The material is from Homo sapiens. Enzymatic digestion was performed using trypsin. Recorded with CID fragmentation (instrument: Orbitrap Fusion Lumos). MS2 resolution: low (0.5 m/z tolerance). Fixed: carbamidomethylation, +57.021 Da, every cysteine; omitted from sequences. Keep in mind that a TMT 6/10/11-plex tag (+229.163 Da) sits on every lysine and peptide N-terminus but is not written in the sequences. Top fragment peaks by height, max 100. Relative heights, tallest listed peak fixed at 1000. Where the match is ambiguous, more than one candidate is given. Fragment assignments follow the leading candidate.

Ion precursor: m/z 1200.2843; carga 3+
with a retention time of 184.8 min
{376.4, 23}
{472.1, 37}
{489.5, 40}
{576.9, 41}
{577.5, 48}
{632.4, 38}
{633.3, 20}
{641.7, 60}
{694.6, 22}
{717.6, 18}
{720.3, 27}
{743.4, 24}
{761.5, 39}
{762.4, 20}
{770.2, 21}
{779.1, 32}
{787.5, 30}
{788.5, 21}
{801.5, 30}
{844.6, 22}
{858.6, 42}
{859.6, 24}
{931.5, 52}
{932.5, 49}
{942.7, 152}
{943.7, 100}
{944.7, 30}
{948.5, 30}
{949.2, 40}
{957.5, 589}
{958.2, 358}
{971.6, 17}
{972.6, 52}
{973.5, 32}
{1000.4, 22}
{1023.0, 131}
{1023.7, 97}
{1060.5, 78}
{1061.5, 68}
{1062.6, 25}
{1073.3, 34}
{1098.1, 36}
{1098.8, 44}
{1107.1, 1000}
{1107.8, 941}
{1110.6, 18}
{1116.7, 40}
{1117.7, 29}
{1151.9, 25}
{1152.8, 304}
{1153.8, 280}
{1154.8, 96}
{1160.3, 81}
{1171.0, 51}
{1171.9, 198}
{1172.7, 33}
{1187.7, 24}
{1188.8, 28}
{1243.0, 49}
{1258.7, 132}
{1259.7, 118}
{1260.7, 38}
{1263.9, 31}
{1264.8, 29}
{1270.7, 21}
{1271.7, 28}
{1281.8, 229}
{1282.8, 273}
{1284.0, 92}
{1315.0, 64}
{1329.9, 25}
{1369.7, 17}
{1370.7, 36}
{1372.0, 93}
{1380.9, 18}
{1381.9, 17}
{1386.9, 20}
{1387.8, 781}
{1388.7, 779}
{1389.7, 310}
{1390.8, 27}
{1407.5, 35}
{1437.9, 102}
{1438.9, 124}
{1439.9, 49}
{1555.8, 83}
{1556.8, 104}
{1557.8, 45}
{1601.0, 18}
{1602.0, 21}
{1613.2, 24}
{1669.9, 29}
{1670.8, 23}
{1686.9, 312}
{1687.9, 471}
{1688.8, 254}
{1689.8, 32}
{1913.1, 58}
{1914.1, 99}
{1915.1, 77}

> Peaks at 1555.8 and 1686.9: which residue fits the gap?
The separation is 131.1, consistent with methionine (M) at residue mass 131.0.

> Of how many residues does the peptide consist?
Residues: 30.

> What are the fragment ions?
[(1107.1, "y(18)++"), (1387.8, "b(12)"), (1388.7, "b(12) M+1"), (957.5, "y(15)++"), (1686.9, "b(15)"), (1152.8, "y(8)"), (1153.8, "y(8) M+1"), (1281.8, "y(9)"), (942.7, "y(6)"), (1258.7, "b(11)"), (1023.0, "y(16)++"), (1259.7, "b(11) M+1"), (1437.9, "y(11)"), (943.7, "y(6) M+1"), (1555.8, "b(14)"), (1913.1, "y(15)"), (972.6, "b(7)"), (858.6, "b(6)"), (489.5, "y(2)"), (1116.7, "b(9)"), (472.1, "y(6)++"), (1370.7, "b(12)-NH3"), (973.5, "b(7) M+1"), (787.5, "b(5)"), (1117.7, "b(9) M+1"), (859.6, "b(6) M+1"), (1187.7, "b(10)"), (376.4, "y(1)"), (1602.0, "y(12) M+1"), (1380.9, "y(10)"), (1601.0, "y(12)"), (717.6, "y(4)"), (1381.9, "y(10) M+1")]

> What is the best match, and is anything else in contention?
* EEEGLANGSAAEPAMPNTYGVEPLPQEVLK	99%

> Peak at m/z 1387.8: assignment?
m/z 1387.8 = b(12); the first 12 residues (EEEGLANGSAAE), charge 1+.

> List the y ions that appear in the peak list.
y1, y2, y4, y6, y8, y9, y10, y11, y12, y15, y16 and y18.

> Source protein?
DNA replication licensing factor MCM2 (MCM2, P49736), residues 692 to 721.